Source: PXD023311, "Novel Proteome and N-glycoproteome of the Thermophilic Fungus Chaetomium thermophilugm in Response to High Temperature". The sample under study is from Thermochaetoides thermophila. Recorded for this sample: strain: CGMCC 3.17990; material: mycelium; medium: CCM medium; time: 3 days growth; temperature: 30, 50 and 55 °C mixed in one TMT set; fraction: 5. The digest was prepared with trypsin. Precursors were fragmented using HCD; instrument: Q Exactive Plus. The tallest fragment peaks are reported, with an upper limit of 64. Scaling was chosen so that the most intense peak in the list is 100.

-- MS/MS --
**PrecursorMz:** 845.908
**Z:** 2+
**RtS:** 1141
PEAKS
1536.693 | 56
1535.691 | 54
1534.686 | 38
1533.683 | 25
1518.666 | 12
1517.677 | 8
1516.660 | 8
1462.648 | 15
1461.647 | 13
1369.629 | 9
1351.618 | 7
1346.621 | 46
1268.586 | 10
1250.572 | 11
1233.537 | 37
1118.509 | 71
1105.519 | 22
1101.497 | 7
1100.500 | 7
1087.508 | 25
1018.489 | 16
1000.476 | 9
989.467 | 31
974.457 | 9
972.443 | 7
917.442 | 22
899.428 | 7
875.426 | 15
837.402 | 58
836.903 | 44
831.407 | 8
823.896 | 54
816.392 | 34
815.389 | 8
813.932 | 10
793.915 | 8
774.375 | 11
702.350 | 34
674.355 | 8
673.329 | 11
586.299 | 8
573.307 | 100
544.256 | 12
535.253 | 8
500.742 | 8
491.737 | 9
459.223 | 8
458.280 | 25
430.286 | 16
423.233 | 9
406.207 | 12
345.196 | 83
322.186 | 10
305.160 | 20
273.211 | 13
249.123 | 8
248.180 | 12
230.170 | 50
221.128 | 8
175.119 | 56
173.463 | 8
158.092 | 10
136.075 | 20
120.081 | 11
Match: [TMT6plex]-DIDENTTSYTFR, 99%
Monoisotopic mass: 1689.8049 Da
Backbone bonds with an ion: 11 of 11
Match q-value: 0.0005
Source protein: Fatty acid synthase subunit beta (CTHT_0037750, G0S867)
Protein positions: 1786-1797
Taxon: Chaetomium thermophilum
Identified fragments: 175.12 [y1], 322.19 [y2], 423.23 [y3], 586.30 [y4], 673.33 [y5], 774.38 [y6], 875.43 [y7], 989.47 [y8], 1118.51 [y9], 1233.54 [y10], 1346.62 [y11], 345.20 [b1], 458.28 [b2], 573.31 [b3], 702.35 [b4], 816.39 [b5], 917.44 [b6], 1018.49 [b7], 1105.52 [b8], 1268.59 [b9], 1369.63 [b10], 158.09 [y1-NH3], 305.16 [y2-NH3], 406.21 [y3-NH3], 972.44 [y8-NH3], 1100.50 [y9-H2O], 899.43 [b6-H2O], 1000.48 [b7-H2O], 1087.51 [b8-H2O], 1250.57 [b9-H2O], 1351.62 [b10-H2O], 430.29 [a2], 674.36 [a4], 836.90 [precursor-H2O++], 837.40 [precursor-NH3++], 221.13 [internal TF-CO], 249.12 [internal TF], 120.08 [imm(F)], 136.08 [imm(Y)], 230.17 [cleaved tag], 1101.50 [y9-H2O isotope]